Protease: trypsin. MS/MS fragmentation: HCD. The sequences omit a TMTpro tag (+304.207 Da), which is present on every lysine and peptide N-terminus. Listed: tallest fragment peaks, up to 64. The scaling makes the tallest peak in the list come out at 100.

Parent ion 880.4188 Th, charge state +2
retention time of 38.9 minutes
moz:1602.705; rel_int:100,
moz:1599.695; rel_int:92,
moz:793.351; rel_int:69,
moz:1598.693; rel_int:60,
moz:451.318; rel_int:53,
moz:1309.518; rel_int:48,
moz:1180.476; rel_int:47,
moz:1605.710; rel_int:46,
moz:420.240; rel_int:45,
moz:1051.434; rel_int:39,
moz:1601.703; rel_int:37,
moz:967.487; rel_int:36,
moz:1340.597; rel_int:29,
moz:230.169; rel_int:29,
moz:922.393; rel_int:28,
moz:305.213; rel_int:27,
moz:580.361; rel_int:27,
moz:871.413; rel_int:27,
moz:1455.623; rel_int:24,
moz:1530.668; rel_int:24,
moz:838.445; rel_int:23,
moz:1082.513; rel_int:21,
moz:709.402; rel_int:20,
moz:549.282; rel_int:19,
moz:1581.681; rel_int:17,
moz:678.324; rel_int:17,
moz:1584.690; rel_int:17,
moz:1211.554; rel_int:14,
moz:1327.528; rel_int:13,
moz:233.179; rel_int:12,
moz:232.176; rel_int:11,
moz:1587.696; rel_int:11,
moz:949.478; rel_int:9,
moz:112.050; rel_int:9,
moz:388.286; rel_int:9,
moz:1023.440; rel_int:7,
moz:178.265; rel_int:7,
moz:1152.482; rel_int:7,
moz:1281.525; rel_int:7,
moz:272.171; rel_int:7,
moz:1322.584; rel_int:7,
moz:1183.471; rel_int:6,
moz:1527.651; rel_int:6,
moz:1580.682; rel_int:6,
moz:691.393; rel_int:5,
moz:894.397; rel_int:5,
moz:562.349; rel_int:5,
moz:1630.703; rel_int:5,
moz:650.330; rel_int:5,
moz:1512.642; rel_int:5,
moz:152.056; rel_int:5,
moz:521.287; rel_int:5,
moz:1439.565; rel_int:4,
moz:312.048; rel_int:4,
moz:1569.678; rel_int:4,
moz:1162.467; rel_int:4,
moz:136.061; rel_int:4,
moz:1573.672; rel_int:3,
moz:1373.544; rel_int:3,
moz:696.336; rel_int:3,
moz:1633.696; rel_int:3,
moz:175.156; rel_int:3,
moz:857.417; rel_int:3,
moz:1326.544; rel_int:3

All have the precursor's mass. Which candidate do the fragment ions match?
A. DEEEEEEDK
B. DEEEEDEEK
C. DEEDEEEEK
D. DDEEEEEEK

The answer is C. b and y ions matched: 8 for A, 12 for B, 16 for C and 12 for D.

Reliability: very strong, 99%
Fragment matches: 451.318 -> y1 +K, 580.361 -> y2 +E, 709.402 -> y3 +E, 838.445 -> y4 +E, 967.487 -> y5 +E, 1082.513 -> y6 +D, 1211.554 -> y7 +E, 1340.597 -> y8 +E, 420.240 -> b1 +D, 549.282 -> b2 +E, 678.324 -> b3 +E, 793.351 -> b4 +D, 922.393 -> b5 +E, 1051.434 -> b6 +E, 1180.476 -> b7 +E, 1309.518 -> b8 +E, 562.349 -> y2-H2O, 691.393 -> y3-H2O, 949.478 -> y5-H2O, 1322.584 -> y8-H2O, 1162.467 -> b7-H2O, 521.287 -> a2, 650.330 -> a3, 894.397 -> a5, 1023.440 -> a6, 1152.482 -> a7, 1281.525 -> a8, 871.413 -> p-H2O^2+, 305.213 -> tag ion